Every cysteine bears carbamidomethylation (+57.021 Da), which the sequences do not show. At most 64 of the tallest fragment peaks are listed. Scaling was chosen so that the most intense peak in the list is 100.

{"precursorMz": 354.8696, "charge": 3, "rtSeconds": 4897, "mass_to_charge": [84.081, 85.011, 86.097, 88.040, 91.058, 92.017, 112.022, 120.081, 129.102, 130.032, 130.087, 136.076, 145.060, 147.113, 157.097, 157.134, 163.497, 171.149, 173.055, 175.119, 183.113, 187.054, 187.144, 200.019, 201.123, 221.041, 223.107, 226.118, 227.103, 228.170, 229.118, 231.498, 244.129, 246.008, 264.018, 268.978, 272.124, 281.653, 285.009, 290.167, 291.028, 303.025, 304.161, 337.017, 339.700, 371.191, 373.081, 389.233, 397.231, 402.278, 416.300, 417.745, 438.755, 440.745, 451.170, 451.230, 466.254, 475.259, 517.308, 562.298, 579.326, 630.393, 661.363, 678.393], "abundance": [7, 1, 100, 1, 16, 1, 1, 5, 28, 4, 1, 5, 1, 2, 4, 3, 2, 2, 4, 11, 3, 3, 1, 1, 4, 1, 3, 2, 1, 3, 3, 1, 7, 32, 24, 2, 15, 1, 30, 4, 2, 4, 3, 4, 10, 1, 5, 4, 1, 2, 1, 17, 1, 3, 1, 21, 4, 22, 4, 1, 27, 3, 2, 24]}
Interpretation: IDGVVKFER [very high]
Mods: none | Chemical formula: C48H79N13O14 | Monoisotopic mass: 1061.5869 Da | Explained intensity: 65% | Cleavages seen: 8 of 8 | Protein: Large ribosomal subunit protein bL27 (rpmA, Q931Q3) | Residues: 71-79 | Species: Staphylococcus aureus | Measured neutral mass: 1061.587 Da | Stretches of unproven order: none
Peaks accounted for: 84.081 Imm-K-NH3, 86.097 Imm-L/I, 88.040 Imm-D, 120.081 Imm-F, 129.102 internal-GV-CO, 145.060 internal-DG-CO, 157.097 internal-GV, 173.055 internal-DG, 175.119 y1, 201.123 a2, 226.118 y3++, 228.170 internal-VK, 229.118 b2, 272.124 internal-DGV, 281.653 y4-NH3++, 290.167 y4++, 304.161 y2, 339.700 y5++, 371.191 internal-DGVV, 389.233 y6++, 417.745 y7++, 451.230 y3, 466.254 y8-H2O++, 475.259 y8++, 562.298 y4-NH3, 579.326 y4, 661.363 y5-NH3, 678.393 y5

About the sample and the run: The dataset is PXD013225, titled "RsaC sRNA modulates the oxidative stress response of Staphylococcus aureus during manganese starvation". The sample comes from Staphylococcus aureus. The study examines how the atypical small RNA RsaC of Staphylococcus aureus controls the oxidative stress response, manganese import and nutritional immunity. Label-free proteomics compared cytoplasmic proteins of tested strains grown for 6 h in BHI or in manganese-depleted (chelex-treated) BHI with or without added MnCl2. Conditions of this sample: material: cytoplasmic proteins; method: label-free nanoLC-MS/MS. The proteins were cleaved with trypsin.